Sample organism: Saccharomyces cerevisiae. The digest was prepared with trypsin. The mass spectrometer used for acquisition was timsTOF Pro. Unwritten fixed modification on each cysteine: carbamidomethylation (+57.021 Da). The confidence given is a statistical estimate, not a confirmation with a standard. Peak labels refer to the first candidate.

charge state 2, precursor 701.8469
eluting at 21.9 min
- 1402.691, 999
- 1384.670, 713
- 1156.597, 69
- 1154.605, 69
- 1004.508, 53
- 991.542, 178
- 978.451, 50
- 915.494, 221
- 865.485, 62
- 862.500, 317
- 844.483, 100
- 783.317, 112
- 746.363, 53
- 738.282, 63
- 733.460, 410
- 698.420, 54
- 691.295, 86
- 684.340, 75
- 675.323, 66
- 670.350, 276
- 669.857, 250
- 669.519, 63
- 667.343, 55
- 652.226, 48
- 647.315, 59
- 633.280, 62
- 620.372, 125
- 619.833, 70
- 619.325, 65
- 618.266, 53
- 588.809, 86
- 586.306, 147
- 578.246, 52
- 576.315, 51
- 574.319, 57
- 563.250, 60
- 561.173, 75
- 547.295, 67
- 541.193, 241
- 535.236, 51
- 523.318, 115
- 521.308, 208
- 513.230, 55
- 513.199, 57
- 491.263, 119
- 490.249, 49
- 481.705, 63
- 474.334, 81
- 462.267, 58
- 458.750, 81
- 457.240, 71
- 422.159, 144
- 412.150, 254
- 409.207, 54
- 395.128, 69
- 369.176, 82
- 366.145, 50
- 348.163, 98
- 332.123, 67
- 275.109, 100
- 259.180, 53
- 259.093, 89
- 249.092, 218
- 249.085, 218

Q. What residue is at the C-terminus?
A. K, that is, lysine.

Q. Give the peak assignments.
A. 521.308 -> y4 | 620.372 -> y5 +V | 733.460 -> y6 +L | 862.500 -> y7 +E | 991.542 -> y8 +E | 1154.605 -> y9 +Y | 249.092 -> b2 +M(+15.99)T | 412.150 -> b3 +Y | 541.193 -> b4 +E | 783.317 -> b6 +EL | 844.483 -> y7-H2O | 619.325 -> y10-H2O++ | 652.226 -> b5-H2O | 513.199 -> a4 | 1402.691 -> p | 535.236 -> int YEEL

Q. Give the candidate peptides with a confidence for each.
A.
* M(+15.99)TYEELVNFLK 99%

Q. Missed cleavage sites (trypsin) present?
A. Zero missed sites.

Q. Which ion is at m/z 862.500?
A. m/z 862.500 represents y7, namely the last 7 residues (ELVNFLK), charge 1+.

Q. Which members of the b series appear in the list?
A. b2, b3, b4 and b6.